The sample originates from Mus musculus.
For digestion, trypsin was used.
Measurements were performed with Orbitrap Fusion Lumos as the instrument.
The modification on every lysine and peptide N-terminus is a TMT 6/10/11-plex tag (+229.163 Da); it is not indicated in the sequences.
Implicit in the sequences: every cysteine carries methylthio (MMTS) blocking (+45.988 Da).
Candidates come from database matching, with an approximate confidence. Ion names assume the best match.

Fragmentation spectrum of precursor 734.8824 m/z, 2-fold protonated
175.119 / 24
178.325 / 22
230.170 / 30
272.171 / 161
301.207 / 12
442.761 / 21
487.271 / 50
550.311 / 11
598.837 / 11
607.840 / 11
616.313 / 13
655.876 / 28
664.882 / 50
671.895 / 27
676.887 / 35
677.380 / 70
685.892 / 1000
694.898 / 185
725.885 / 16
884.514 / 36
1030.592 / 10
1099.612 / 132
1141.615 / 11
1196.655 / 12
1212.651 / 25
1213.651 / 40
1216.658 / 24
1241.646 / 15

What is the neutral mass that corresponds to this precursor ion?
The value is 1467.750 Da, the product of (m/z − 1.00728) and 2.

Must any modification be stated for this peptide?
Yes, the peptide is modified: phosphorylation on S7.

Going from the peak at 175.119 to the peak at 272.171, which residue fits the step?
The residue matching the gap of 97.052 is proline (P), residue mass 97.053.

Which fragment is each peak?
y1 175.119; y2 272.171; b1 301.207; b3 487.271; b4 616.313; b6 1030.592; y6-H3PO4 884.514; y6-H3PO4²⁺ 442.761; b7-H3PO4 1099.612; b7-H3PO4²⁺ 550.311; b8-H3PO4²⁺ 598.837; parent-H3PO4²⁺ 685.892; cleaved tag 230.170

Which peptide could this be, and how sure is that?
AADEKGS[Phospho]PR, probability 0.99

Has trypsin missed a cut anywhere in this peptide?
1 missed: after K5.

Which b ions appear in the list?
b1, b3, b4 and b6.

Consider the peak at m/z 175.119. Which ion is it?
The peak at m/z 175.119 is assigned to y1, which represents the last residue (R), charge 1+.

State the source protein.
Splicing regulatory glutamine/lysine-rich protein 1 (Srek1, Q8BZX4), residues 459 to 467.